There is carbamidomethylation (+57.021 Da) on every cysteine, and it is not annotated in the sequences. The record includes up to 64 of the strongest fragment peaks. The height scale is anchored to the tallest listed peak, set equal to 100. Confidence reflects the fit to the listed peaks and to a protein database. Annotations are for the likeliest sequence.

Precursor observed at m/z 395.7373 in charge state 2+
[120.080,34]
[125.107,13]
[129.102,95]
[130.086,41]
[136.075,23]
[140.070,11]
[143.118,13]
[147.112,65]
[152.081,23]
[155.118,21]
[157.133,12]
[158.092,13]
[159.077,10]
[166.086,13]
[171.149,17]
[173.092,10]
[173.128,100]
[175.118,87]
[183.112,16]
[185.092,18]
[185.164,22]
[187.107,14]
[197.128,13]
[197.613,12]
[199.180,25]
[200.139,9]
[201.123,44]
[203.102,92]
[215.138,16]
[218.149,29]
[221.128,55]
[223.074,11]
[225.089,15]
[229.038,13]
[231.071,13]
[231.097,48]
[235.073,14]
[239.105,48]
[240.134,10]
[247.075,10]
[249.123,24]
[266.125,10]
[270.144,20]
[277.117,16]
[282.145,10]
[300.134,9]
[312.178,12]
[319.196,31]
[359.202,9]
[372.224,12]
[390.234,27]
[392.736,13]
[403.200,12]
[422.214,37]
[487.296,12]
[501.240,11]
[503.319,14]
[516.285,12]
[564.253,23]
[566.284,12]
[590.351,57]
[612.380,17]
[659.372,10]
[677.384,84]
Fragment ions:
mz,ion
147.112,y1
218.149,y2
319.196,y3
390.234,y4
503.319,y5
590.351,y6
677.384,y7
201.123,b2
129.102,y1-H2O
130.086,y1-NH3
200.139,y2-H2O
372.224,y4-H2O
187.107,y4-NH3++
659.372,y7-H2O
183.112,b2-H2O
270.144,b3-H2O
173.128,a2
Putative peptide: LSSLATAK
Estimated probability: 99%
Modified residues: none; Formula: C34H63N9O12; Cleavages seen: 7 of 7; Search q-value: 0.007; Protein match: Serine/threonine-protein kinase haspin (HASPIN, Q8TF76); Protein positions: 619-626; Taxon: Homo sapiens; Precursor neutral mass: 789.460 Da; Order not fixed by the main ion series: none

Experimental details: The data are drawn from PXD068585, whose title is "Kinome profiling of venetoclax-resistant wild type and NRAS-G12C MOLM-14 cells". The sample derives from Homo sapiens. Protein digestion was performed with trypsin. The peptide ions were fragmented by HCD; the mass spectrometer was Q Exactive HF.